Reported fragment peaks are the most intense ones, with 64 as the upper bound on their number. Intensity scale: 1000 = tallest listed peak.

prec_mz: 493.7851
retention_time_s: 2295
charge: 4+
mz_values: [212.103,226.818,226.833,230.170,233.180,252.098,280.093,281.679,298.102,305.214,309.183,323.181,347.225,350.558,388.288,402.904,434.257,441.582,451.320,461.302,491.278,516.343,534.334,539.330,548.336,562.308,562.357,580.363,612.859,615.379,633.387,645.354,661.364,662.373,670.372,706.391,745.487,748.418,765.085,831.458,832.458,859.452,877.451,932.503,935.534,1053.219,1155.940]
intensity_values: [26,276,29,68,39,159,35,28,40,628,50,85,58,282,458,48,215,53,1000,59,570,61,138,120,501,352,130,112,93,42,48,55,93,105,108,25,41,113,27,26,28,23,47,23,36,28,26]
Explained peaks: 451.32 y1+ +K(tmtpro); 562.36 y2+ +E(-h2o); 281.68 y2++; 633.39 y3+ +A; 748.42 y4+ +D; 877.45 y5+ +E; 434.26 b1+ +(tmtpro)-E; 491.28 b2+ +G; 562.31 b3+ +A; 548.34 b5++ +TK(tmtpro); 612.86 b6++ +E; 670.37 b7++ +D; 615.38 y3-H2O+; 859.45 y5-H2O+; 645.35 b4-H2O+; 539.33 b5-H2O++; 661.36 b7-H2O++; 280.09 int DAE(-h2o)-H2O; 298.10 int DAE(-h2o); 305.21 tag ion
Best candidate: (tmtpro)-EGATK(tmtpro)EDAE(-h2o)K(tmtpro) [75%]; or (tmtpro)-EGATK(tmtpro)ED(-h2o)AEK(tmtpro) [15%]
Same sequence; the site is what is uncertain.
Protein match: Large ribosomal subunit protein bL12 (rplL, Q6MJ06)

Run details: Proteolysis was carried out with trypsin. Recorded on Orbitrap Fusion Lumos.